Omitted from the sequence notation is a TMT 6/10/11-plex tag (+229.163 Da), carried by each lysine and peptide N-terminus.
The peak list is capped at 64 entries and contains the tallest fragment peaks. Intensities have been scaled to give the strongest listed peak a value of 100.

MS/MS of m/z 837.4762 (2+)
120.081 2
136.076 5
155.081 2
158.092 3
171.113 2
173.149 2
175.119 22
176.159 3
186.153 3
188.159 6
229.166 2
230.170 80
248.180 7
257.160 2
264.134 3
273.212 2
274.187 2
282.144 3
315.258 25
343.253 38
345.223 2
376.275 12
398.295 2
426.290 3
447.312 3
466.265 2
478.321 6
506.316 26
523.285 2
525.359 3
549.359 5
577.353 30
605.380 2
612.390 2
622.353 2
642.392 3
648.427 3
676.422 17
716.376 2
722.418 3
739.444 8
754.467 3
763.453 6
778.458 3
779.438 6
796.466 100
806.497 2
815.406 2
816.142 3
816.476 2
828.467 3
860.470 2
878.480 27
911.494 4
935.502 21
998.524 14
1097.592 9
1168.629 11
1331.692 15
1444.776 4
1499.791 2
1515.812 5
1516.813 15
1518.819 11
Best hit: LYAVSDGPPSLAVR [0.99]
Formula: C73[13C]4H125N18[15N]O22
Calculated monoisotopic mass: 1672.9351 Da
Error: +1.6 ppm
Share of listed intensity explained: 82%
Backbone bonds with an ion: 11 of 13
Organism: Drosophila melanogaster
Order not shown by the fragments: P9-L11
Annotation:
y1 175.12
y2 274.19
y3 345.22
y6 642.39
y7 739.44
y8 796.47
y9 911.49
y10 998.52
y11 1097.59
y12 1168.63
y13 1331.69
b1 343.25
b2 506.32
b3 577.35
b4 676.42
b5 763.45
b6 878.48
b7 935.50
y1-NH3 158.09
y2-NH3 257.16
y7-NH3 722.42
y8-H2O 778.46
y8-NH3 779.44
b6-H2O 860.47
a1 315.26
a2 478.32
a3 549.36
a4 648.43
precursor-H2O^2+ 828.47
int GP 155.08
int AV 171.11
int PPS-H2O 264.13
int PPS 282.14
int PPSLA 466.27
immonium Y 136.08
whole tag 230.17

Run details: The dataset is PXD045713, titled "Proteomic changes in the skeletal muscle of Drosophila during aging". The sample was sourced from Drosophila melanogaster. Sample conditions: run type: fraction series; strain: w1118; material: thorax (skeletal muscle), male; mixed conditions: age 1 week and 8 weeks; fraction: 1. Proteins were digested with trypsin. Fragmentation: HCD; instrument: Orbitrap Fusion.